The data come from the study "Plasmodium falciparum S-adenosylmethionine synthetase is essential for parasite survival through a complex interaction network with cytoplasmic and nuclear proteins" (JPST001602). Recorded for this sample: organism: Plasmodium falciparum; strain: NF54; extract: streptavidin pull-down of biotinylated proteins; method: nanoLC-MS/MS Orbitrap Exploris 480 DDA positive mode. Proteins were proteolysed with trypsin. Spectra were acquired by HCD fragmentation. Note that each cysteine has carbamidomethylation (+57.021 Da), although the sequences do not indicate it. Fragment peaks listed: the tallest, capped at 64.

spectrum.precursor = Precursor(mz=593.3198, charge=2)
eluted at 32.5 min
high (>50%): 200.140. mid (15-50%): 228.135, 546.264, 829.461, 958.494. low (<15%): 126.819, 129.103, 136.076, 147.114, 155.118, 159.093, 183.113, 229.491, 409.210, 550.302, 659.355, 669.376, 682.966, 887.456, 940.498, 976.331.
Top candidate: NIEGIIHFDK
P(correct): 99%
Modifications: none
Chemical formula: C54H84N14O16
Calculated mass: 1184.6190 Da
Error: +5.1 ppm
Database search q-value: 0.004
Precursor neutral mass: 1184.625 Da
Specificity: one end was not made by the enzyme
Matched peaks: y1-H2O (129.103); y1 (147.114); a2 (200.140); b2 (228.135); y3 (409.210); y4 (546.264); y5 (659.355); y7 (829.461); y8-H2O (940.498); y8 (958.494)